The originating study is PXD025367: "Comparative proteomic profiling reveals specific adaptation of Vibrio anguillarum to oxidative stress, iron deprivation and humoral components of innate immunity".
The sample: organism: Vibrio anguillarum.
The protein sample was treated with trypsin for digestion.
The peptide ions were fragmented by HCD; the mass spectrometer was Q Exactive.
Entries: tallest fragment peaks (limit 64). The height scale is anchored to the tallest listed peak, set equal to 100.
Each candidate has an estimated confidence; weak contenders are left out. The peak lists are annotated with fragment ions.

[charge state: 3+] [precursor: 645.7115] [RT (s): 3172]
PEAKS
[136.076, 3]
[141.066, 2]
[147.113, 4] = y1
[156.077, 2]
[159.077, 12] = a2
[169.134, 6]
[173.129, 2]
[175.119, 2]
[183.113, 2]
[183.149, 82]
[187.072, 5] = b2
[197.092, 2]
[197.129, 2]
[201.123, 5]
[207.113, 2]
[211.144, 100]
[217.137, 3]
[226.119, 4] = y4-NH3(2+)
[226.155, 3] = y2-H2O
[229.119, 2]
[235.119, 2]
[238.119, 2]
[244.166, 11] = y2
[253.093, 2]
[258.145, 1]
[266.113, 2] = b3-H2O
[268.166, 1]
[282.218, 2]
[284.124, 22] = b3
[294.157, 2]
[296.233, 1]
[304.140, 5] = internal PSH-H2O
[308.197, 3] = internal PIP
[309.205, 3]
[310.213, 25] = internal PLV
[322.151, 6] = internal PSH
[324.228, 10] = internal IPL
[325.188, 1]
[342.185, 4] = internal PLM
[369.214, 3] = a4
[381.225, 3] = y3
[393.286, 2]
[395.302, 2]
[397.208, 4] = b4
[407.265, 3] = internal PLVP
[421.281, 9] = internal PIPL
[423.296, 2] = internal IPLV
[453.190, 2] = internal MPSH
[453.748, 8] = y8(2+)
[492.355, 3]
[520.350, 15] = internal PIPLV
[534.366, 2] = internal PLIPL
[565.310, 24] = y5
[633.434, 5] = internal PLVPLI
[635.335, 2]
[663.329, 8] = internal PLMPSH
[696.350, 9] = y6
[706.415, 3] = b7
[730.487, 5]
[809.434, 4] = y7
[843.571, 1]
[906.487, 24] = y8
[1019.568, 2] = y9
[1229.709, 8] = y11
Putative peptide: DAPIPLVPLIPLMPSHPK
Posterior probability: 99%
Mods: none
Formula: C92H151N21O22S
Calculated mass: 1934.1063 Da
Error: +3.3 ppm
Matched intensity: 50%
Bonds covered: 12 of 17
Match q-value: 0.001
Measured neutral mass: 1934.113 Da
Order not shown by the fragments: D1-A2, P5-V7, P8-L9, P14-S15